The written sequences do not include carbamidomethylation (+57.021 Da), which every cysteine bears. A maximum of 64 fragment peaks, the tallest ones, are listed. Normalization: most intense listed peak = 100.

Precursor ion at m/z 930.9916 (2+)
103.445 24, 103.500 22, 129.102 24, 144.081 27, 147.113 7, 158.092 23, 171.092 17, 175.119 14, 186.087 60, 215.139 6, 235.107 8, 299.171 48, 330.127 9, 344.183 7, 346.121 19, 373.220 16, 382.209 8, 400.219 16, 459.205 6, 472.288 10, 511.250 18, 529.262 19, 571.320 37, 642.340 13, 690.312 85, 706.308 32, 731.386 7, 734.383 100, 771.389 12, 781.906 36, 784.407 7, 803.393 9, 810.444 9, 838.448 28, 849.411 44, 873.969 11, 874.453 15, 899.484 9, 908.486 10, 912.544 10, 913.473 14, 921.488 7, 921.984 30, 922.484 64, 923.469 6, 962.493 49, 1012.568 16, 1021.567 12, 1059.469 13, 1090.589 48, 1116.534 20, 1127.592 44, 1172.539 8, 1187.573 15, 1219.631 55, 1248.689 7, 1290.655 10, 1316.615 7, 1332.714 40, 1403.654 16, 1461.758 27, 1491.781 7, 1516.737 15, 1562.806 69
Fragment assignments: y1 (175.119); y3 (373.220); y5 (571.320); y6 (734.383); y7 (849.411); y8 (962.493); y9 (1090.589); y10 (1219.631); y11 (1332.714); y12 (1461.758); y12++ (731.386); y13 (1562.806); y13++ (781.906); y14++ (838.448); y15++ (873.969); b2 (186.087); b3 (299.171); b4 (400.219); b5 (529.262); b6 (642.340); b7 (771.389); b8 (899.484); b9 (1012.568); b10 (1127.592); b11 (1290.655); b4-H2O (382.209); b5-H2O (511.250); b14-H2O++ (784.407); a2 (158.092); p-H2O++ (921.984); p-NH3++ (922.484); int(IT) (215.139); int(ITE) (344.183)
Candidate: NAITELEKLDYPTPTR
Assignment confidence: 99%
Modifications: none; Monoisotopic mass: 1859.9629 Da; Intensity explained: 67%; Cleavages seen: 13 of 15; Neutral mass: 1859.969 Da; Order not shown by the fragments: P12-T13, P14-T15
Further peaks fit a co-eluting peptide: ELKDQNILTNTGLFQK, 2+, precursor 931.50. Ions: y1 (147.113); y8 (908.486); y9 (1021.567); y11 (1248.689); y13 (1491.781)

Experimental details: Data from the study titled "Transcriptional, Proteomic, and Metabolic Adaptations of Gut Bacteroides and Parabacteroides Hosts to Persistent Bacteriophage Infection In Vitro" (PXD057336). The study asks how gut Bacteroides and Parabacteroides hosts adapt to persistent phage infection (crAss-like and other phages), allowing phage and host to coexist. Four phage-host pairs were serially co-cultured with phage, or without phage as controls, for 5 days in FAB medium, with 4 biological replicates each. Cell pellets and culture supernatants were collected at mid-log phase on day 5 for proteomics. The digesting enzyme was trypsin. How were the spectra acquired? On Orbitrap Exploris 480, using HCD.